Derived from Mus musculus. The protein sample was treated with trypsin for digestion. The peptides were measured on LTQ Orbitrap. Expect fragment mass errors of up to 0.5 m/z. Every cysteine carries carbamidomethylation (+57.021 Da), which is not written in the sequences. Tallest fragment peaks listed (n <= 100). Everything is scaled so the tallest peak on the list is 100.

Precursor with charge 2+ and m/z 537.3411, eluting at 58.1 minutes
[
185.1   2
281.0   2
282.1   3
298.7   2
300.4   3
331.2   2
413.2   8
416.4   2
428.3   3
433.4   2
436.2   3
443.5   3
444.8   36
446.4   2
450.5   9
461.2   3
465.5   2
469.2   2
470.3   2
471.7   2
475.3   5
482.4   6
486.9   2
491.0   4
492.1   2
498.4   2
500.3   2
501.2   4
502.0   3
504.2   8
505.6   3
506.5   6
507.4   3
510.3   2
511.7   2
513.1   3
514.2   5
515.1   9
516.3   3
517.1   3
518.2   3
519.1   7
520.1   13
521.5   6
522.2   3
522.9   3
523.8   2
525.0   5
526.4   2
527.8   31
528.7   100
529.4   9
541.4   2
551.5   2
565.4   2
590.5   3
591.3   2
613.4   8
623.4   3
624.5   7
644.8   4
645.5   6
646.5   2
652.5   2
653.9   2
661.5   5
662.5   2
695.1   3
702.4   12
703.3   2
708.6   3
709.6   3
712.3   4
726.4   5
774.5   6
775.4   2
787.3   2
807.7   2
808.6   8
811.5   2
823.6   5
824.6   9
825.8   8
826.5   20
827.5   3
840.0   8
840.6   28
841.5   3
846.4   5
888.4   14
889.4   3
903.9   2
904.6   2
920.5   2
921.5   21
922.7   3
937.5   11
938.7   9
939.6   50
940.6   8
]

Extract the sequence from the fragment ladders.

A precursor at m/z 537.3411 with charge 2+ means a neutral mass of 1072.668 Da.

y ions, from the C-terminus, starting at water plus a proton (19.018):
y? 300.4: +281.4 = an unresolved gap
y? 413.2: +112.8 = L/I
y? 613.4: +200.2 = a mass that would fit A + E, or L/I + S, or T + V
y? 726.4: +113.0 = L/I
y? 840.6: +114.2 = N
y? 939.6: +99.0 = V
Mass difference, last y ion to MH+: 134.1 = an unresolved gap

b series, N-terminal end first, starting from the mass of a proton (1.007):
b? 661.5: +660.5 = an unresolved gap
b? 774.5: +113.0 = L/I
b? 921.5: +147.0 = F
Final b -> MH+ less water: 134.2 = an unresolved gap

That gives {134.1}VNL{200.2}LF{134.2}; these steps do not settle the rest. L is written for L/I.

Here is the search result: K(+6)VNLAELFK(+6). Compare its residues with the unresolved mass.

Gap 134.1 -> K(+6) (134.115)
Gap 200.2 -> AE (200.080)
Gap 134.2 -> K(+6) (134.115)
Calculated mass 1072.668 Da; observed 1072.668 Da.

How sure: 99%
Fragment matches: 300.4 [y2]; 413.2 [y3]; 528.7 [p-H2O²⁺]; 613.4 [y5]; 661.5 [b6]; 662.5 [b6 iso1]; 726.4 [y6]; 774.5 [b7]; 775.4 [b7 iso1]; 840.6 [y7]; 841.5 [y7 iso1]; 904.6 [b8-NH3]; 921.5 [b8]; 939.6 [y8]; 940.6 [y8 iso1]